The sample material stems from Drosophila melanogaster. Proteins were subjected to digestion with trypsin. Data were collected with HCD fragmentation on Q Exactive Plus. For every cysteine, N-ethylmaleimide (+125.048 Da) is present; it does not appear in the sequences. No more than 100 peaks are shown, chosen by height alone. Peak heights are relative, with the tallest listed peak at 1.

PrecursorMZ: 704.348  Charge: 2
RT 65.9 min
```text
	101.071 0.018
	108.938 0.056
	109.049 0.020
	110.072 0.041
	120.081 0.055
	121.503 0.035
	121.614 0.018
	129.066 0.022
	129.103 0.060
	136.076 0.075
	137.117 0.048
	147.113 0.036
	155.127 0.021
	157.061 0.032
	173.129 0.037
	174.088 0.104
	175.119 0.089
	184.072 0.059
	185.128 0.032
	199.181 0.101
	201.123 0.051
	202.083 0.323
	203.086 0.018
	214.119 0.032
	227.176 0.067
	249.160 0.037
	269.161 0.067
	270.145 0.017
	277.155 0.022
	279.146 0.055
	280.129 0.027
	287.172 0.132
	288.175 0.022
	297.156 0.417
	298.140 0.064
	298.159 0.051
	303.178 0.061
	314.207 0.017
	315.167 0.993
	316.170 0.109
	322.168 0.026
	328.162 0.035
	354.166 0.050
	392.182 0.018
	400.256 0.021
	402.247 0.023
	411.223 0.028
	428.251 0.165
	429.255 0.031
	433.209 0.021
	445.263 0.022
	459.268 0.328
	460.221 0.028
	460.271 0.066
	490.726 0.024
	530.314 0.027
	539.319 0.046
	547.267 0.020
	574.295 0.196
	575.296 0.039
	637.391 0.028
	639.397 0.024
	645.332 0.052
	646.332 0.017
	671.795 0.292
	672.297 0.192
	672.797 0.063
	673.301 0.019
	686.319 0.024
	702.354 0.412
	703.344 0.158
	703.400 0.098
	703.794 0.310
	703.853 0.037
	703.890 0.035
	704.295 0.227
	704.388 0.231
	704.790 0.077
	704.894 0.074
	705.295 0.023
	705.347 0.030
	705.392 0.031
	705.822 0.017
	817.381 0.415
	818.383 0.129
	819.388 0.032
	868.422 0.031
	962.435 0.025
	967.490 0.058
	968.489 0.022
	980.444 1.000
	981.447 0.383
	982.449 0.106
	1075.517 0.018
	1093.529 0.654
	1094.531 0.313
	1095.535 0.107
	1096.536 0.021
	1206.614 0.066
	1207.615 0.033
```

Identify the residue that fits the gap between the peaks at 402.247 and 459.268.
gap=57.021; residue=glycine (G); residue mass=57.021

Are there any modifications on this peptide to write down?
Yes, list deamidation on N9.

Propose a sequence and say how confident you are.
NSIIYDGAN(+0.98)GVGAR - confident, 99%

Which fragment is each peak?
101.07 int. GA-CO | 129.07 int. GA | 136.08 immonium Y | 173.13 int. SI-CO | 174.09 a2 | 175.12 y1 | 184.07 b2-H2O | 199.18 int. II-CO | 201.12 int. SI | 202.08 b2 | 203.09 b2 M+1 | 214.12 int. GVG | 227.18 int. II | 249.16 int. IY-CO | 277.16 int. IY | 287.17 a3 | 288.18 a3 M+1 | 297.16 b3-H2O | 298.14 b3-NH3 | 298.16 b3-H2O M+1 | 303.18 y3 | 314.21 int. SII | 315.17 b3 | 316.17 b3 M+1 | 392.18 int. IYD | 400.26 a4 | 402.25 y4 | 411.22 b4-NH3 | 428.25 b4 | 429.26 b4 M+1 | 459.27 y5 | 460.27 y5 M+1 | 490.73 y10++ | 547.27 y11++ | 574.30 y6 | 575.30 y6 M+1 | 645.33 y7 | 646.33 y7 M+1 | 702.35 y8 | 817.38 y9 | 818.38 y9 M+1 | 819.39 y9 M+2 | 962.44 y10-H2O | 980.44 y10 | 981.45 y10 M+1 | 982.45 y10 M+2 | 1075.52 y11-H2O | 1093.53 y11 | 1094.53 y11 M+1 | 1095.54 y11 M+2 | 1096.54 y11 M+3 | 1206.61 y12 | 1207.62 y12 M+1